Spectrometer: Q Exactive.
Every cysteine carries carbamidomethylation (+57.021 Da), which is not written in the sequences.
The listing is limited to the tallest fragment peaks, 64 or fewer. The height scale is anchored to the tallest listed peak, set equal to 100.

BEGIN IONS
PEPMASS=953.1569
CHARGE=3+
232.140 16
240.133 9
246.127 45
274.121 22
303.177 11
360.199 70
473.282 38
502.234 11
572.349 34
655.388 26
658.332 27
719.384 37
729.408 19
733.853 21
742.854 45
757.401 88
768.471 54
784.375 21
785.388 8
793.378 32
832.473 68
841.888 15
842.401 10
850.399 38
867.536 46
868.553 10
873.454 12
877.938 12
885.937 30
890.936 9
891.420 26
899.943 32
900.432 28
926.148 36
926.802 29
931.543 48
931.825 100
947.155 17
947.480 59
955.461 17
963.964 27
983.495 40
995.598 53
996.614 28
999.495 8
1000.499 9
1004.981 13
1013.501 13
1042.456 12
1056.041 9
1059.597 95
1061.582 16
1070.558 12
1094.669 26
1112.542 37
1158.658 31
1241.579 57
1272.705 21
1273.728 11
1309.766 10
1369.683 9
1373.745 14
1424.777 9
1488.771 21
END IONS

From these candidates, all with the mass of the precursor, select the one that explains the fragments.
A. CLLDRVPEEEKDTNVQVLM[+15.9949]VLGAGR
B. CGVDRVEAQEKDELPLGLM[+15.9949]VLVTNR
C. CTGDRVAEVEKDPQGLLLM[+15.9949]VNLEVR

Option: A; peptide: CLLDRVPEEEKDTNVQVLM[+15.9949]VLGAGR. b and y ions matched: 28 for A, 0 for B and 3 for C.

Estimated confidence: confident
Marked peaks: 232.140 is y2; 303.177 is y3; 360.199 is y4; 473.282 is y5; 572.349 is y6; 719.384 is y7; 832.473 is y8; 931.543 is y9; 1059.597 is y10; 1158.658 is y11; 1272.705 is y12; 1373.745 is y13; 1488.771 is y14; 873.454 is y16++; 274.121 is b2; 502.234 is b4; 658.332 is b5; 757.401 is b6; 983.495 is b8; 1112.542 is b9; 1241.579 is b10; 1369.683 is b11; 742.854 is b12++; 793.378 is b13++; 850.399 is b14++; 899.943 is b15++; 963.964 is b16++; 1013.501 is b17++; 655.388 is y7-CH4SO; 768.471 is y8-CH4SO; 867.536 is y9-CH4SO; 995.598 is y10-CH4SO; 1094.669 is y11-CH4SO; 1309.766 is y13-CH4SO; 1424.777 is y14-CH4SO; 733.853 is b12-H2O++; 784.375 is b13-H2O++; 841.888 is b14-NH3++; 890.936 is b15-H2O++; 891.420 is b15-NH3++; 1004.981 is b17-NH3++; 246.127 is a2; 729.408 is a6; 931.825 is prec-CH4SO+++; 947.155 is prec-H2O+++; 947.480 is prec-NH3+++; 842.401 is b14-NH3++ isotope; 868.553 is y9-CH4SO isotope; 900.432 is b15++ isotope; 996.614 is y10-CH4SO isotope; 1273.728 is y12 isotope